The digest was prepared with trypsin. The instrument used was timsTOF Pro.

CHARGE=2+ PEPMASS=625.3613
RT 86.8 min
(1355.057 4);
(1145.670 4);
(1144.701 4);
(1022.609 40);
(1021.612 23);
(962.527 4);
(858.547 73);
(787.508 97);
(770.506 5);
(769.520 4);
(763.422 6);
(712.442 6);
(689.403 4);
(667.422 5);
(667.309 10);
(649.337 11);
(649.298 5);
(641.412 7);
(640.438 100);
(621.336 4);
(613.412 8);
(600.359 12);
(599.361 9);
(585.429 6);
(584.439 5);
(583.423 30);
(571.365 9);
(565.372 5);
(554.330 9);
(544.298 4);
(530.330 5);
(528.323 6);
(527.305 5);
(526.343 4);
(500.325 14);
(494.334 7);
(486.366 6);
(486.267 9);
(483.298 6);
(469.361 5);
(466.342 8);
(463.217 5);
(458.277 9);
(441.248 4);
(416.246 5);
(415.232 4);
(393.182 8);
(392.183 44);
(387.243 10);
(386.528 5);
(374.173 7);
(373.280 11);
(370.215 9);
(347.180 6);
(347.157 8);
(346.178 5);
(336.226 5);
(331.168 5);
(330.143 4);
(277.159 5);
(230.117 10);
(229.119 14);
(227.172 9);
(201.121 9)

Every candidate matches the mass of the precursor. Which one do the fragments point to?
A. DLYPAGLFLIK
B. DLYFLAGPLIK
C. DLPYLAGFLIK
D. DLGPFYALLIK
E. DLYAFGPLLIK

Pick E, DLYAFGPLLIK. Ion types: b and y; matched: 5 for A, 5 for B, 3 for C, 4 for D and 11 for E.

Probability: 0.99
Explained peaks: 201.121 a2 | 229.119 b2 | 373.280 y3 | 374.173 b3-H2O | 392.183 b3 | 415.232 int. FGPL | 463.217 b4 | 486.366 y4 | 583.423 y5 | 640.438 y6 | 649.298 b6-H2O | 667.309 b6 | 787.508 y7 | 858.547 y8 | 1021.612 y9